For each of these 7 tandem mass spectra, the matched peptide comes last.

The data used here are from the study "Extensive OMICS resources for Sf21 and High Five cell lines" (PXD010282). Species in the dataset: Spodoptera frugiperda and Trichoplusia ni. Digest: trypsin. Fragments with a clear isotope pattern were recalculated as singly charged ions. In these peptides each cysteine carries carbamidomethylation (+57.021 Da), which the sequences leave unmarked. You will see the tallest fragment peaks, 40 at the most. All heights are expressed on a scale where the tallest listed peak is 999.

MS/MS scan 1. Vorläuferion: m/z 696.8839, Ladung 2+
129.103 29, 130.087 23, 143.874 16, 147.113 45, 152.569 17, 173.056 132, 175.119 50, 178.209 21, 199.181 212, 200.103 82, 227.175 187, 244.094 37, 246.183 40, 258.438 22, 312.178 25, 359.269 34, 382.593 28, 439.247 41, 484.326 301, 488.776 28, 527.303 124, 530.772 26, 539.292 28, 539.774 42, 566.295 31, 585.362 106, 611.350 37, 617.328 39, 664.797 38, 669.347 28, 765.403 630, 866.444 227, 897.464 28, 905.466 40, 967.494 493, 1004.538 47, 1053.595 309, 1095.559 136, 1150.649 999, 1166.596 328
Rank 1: LLAQTTPENLHR
Probability: 0.99
Lower-ranked matches: n/a
Modifications: none; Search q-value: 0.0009
Fragment ions:
175.119  y1
199.181  a2
200.103  internal AQ
227.175  b2
244.094  internal EN
312.178  y2
539.774  y9-17(2+)
611.350  b6-17
765.403  y6
866.444  y7
967.494  y8
1095.559  y9
1166.596  y10

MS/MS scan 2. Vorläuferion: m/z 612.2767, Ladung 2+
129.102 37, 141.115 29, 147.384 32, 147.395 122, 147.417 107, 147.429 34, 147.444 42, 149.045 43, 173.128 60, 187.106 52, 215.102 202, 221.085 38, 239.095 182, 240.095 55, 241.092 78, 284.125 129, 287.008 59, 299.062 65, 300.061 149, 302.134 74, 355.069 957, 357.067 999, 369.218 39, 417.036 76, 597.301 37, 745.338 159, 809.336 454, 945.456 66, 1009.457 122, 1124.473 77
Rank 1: VDSIDDTM[+15.9949]SPK
Probability: 0.90
Lower-ranked matches: n/a
Modifications: oxidation on M8; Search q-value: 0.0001
Fragment ions:
129.102  y1-18
187.106  a2
215.102  b2
284.125  b3-18
302.134  b3
745.338  y7-64
809.336  y7
945.456  y9-64
1009.457  y9
1124.473  y10

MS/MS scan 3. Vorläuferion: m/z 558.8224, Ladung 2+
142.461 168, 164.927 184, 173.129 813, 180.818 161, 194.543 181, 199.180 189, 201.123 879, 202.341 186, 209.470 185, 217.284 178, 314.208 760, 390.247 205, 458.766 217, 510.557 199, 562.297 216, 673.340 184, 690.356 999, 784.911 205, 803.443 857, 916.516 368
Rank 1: TVIIQGDSRK
Probability: 0.99
Lower-ranked matches: n/a
Modifications: none; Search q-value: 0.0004
Fragment ions:
173.129  a2
201.123  b2
314.208  b3
390.247  y3
458.766  y8(2+)
562.297  y5
690.356  y6
803.443  y7
916.516  y8

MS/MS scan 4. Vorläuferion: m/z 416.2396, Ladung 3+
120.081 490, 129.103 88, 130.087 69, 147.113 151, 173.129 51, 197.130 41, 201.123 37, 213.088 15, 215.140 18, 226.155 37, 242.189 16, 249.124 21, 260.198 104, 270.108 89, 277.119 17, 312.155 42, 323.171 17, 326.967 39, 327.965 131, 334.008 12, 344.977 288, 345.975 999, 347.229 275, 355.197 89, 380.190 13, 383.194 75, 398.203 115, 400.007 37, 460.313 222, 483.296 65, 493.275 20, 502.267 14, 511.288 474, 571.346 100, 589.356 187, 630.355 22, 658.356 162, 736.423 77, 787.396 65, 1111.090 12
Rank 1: KPDGLFEISLK
Probability: 0.99
Lower-ranked matches: n/a
Modifications: none; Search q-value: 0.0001
Fragment ions:
120.081  immonium F
129.103  y1-18
130.087  y1-17
147.113  y1
173.129  internal IS-28
201.123  internal IS
213.088  internal PD
226.155  b2
249.124  internal FE-28
260.198  y2
270.108  internal PDG
277.119  internal FE
323.171  b3-18
347.229  y3
380.190  b4-18
383.194  internal PDGL
398.203  b4
460.313  y4
483.296  a5
493.275  b5-18
511.288  b5
571.346  y5-18
589.356  y5
658.356  b6
736.423  y6
787.396  b7

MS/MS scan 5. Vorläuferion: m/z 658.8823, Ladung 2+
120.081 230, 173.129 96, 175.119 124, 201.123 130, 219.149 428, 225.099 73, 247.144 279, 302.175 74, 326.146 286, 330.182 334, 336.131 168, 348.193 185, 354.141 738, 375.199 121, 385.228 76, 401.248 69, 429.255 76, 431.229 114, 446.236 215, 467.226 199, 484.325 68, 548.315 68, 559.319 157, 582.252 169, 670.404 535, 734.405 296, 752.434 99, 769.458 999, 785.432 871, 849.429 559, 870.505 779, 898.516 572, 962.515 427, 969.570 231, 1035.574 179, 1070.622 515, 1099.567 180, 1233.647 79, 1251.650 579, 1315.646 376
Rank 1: VFTVTPLLANNK
Probability: 0.99
Lower-ranked matches: n/a
Modifications: none; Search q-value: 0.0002
Fragment ions:
120.081  immonium F
173.129  internal TV-28
201.123  internal TV
219.149  a2
247.144  b2
330.182  b3-18
348.193  b3
375.199  y3
385.228  y7(2+)
429.255  b4-18
446.236  y4
559.319  y5
752.434  y7-17
769.458  y7
870.505  y8
969.570  y9
1070.622  y10

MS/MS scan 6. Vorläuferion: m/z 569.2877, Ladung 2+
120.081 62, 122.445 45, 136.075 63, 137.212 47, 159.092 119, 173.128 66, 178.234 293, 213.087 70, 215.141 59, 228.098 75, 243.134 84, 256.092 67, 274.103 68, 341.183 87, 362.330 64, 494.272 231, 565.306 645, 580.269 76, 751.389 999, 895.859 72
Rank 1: EGSIWAAFTR
Probability: 0.90
Lower-ranked matches: n/a
Modifications: none; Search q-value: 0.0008
Fragment ions:
120.081  immonium F
159.092  immonium W
256.092  b3-18
274.103  b3
494.272  y4
565.306  y5
751.389  y6

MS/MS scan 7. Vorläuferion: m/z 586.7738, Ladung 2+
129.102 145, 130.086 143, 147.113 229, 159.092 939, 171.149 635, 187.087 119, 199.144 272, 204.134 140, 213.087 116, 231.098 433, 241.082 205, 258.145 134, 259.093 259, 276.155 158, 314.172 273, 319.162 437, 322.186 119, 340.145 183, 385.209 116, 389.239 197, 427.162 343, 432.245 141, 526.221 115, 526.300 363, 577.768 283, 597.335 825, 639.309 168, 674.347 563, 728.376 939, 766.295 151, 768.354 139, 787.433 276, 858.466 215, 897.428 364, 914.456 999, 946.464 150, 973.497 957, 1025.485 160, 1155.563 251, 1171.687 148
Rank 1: EEWMAHIEK
Probability: 0.99
Lower-ranked matches: n/a
Modifications: none; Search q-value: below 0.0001
Fragment ions:
129.102  y1-18
130.086  y1-17
147.113  y1
159.092  immonium W
231.098  a2
241.082  b2-18
258.145  y2-18
259.093  b2
276.155  y2
322.186  internal AHI
340.145  internal MAH
389.239  y3
427.162  b3-18
526.221  internal WMAH
526.300  y4
577.768  parent-18(2+)
597.335  y5
728.376  y6
766.295  b6-18
897.428  y7-17
914.456  y7
1025.485  y8-18